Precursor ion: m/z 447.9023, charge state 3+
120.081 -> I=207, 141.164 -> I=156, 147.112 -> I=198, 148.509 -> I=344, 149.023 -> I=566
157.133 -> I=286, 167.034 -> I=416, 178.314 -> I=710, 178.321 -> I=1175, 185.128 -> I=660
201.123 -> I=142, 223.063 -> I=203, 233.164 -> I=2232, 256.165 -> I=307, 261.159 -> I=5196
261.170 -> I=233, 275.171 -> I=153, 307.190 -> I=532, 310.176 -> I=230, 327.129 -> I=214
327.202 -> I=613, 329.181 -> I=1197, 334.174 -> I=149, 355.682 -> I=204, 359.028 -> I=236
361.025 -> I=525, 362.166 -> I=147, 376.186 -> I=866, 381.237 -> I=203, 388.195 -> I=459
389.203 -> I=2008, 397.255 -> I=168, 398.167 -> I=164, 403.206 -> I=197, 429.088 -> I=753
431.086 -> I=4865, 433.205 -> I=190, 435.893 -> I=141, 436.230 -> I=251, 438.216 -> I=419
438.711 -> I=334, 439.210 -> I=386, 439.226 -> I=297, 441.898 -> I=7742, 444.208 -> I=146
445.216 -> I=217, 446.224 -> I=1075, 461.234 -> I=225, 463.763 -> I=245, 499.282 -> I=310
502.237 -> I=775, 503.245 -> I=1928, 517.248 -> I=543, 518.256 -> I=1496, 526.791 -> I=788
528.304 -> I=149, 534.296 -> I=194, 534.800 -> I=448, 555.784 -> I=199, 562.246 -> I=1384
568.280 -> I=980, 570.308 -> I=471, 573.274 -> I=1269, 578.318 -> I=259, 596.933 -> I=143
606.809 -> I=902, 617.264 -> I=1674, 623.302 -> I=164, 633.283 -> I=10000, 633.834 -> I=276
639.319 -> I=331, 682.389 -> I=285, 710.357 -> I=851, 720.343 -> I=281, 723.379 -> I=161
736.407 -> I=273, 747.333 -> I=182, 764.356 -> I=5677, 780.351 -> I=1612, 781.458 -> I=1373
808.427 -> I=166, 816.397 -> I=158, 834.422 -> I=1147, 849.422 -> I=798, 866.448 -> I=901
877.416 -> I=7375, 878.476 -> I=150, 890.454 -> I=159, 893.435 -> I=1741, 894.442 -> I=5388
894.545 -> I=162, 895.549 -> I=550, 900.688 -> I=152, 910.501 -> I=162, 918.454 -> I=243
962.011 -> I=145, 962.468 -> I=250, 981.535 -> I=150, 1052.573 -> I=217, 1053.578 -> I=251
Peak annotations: 147.112 -> y1 +K; 397.255 -> y3 +HI; 463.763 -> y7++; 499.282 -> y8++ +A; 534.800 -> y9++ +A; 578.318 -> y10++ +S; 381.237 -> z3 +HIK; 528.304 -> z4 +F; 781.458 -> z6 +RP; 910.501 -> z7 +E; 981.535 -> z8 +A; 1052.573 -> z9 +A; 526.791 -> z9++; 570.308 -> z10++ +S; 362.166 -> c4; 433.205 -> c5 +A; 562.246 -> c6 +E; 962.468 -> c9 +RPF; 606.809 -> c11++ +HI; 1053.578 -> z9+H; 327.129 -> b4-H2O; 398.167 -> b5-H2O; 441.898 -> precursor-H2O+++; 120.081 -> F immonium
Top candidate: EGSAAERPFHIK
Match probability: 99%
Modified residues: none | Elemental formula: C59H92N18O18 | Monoisotopic mass: 1340.6837 Da | Bonds covered: 8 of 11 | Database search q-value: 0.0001 | Observed mass: 1340.685 Da | Order taken from the database: E1-G2, R7-P8, H10-I11

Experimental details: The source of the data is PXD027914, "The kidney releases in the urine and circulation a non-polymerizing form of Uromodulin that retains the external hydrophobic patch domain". Sample conditions: organism: Homo sapiens; method: Orbitrap Fusion Lumos, trypsin digest, EThcD. The protease used was trypsin. Ions fragmented via EThcD.